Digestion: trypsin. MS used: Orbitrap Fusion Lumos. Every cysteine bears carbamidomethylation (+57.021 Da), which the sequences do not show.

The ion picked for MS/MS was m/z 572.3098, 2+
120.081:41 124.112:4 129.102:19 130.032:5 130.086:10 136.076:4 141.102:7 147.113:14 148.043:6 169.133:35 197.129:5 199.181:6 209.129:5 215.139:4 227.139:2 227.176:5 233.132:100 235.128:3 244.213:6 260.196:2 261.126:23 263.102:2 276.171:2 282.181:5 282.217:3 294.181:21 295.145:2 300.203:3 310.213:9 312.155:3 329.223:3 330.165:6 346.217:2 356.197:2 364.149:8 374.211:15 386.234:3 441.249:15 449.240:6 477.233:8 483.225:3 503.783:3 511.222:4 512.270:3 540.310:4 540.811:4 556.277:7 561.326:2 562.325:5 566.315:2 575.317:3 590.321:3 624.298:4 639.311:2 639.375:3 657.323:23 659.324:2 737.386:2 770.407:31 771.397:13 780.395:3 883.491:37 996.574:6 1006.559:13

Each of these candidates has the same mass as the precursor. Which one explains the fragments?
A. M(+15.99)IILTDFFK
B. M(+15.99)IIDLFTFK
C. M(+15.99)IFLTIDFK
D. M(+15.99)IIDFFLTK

A, sequence M(+15.99)IILTDFFK.

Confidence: very high
Labelled peaks:
a2 233.132
Imm-F 120.081
y7 883.491
y6 770.407
y5 657.323
b2 261.126
y2 294.181
y1-18 129.102
y3 441.249
b3 374.211
y1 147.113
y1-17 130.086
b3-64 310.213
internal TDF 364.149
internal LTDF 477.233
y4 556.277
y8 996.574
internal LTD 330.165
internal II-28 199.181
internal II 227.176
b2-64 197.129
internal LT 215.139
prec-64^2 M+1 540.811
prec-64^2 540.310
internal TDFF 511.222
internal LTD-18 312.155
b6-64 639.375
b3-18 356.197
internal DF 263.102
y2-18 276.171
y5-18 639.311
a3 346.217
internal FF 295.145